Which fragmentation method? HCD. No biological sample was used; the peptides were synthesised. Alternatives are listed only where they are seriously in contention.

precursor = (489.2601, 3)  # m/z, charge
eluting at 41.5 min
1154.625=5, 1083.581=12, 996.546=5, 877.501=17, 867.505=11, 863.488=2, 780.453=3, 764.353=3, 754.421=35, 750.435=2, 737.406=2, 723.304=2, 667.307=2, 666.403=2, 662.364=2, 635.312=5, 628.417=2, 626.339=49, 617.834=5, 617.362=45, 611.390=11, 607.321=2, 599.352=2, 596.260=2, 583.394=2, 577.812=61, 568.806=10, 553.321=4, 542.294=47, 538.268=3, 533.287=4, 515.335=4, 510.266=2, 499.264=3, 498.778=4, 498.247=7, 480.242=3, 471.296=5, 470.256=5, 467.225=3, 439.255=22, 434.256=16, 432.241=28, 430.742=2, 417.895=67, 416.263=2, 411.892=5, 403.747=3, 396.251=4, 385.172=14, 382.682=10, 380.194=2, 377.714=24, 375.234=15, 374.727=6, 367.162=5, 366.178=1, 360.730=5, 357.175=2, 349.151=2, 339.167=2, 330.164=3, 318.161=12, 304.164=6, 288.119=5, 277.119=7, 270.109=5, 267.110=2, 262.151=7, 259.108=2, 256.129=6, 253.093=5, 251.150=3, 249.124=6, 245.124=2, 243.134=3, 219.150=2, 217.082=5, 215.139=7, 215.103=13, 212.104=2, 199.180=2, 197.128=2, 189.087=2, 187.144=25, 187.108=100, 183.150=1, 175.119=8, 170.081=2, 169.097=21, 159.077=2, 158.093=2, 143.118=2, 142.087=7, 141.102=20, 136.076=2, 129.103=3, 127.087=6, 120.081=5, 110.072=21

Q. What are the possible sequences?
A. DVPASELHELLSR
Estimated confidence: 0.99

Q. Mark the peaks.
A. a2 = 187.108; y11^3 = 417.895; y10^2 = 577.812; y11^2 = 626.339; y9^2 = 542.294; y5 = 617.362; y6 = 754.421; y6^2 = 377.714; int(PA) = 169.097; imm H = 110.072; int(PA-CO) = 141.102; y7^2 = 434.256; y3 = 375.234; int(PASE) = 385.172; b2 = 215.103; y9 = 1083.581; y7 = 867.505; y10-H2O^2 = 568.806; y1 = 175.119; y2 = 262.151; int(EL-CO) = 215.139; int(PAS) = 256.129; int(SE) = 217.082; y4-NH3 = 471.296; int(ASE-H2O) = 270.109; y10 = 1154.625; y8 = 996.546; int(PASELH) = 635.312; int(ASE) = 288.119; y8^2 = 498.778; y9-H2O^2 = 533.287; int(LH) = 251.150; int(EL) = 243.134; int(SEL) = 330.164; int(SELH) = 467.225; y2-NH3 = 245.124; y5-H2O = 599.352; int(AS) = 159.077; int(SE-CO) = 189.087; int(ELH) = 380.194; int(HE) = 267.110; int(VP) = 197.128; y1-NH3 = 158.093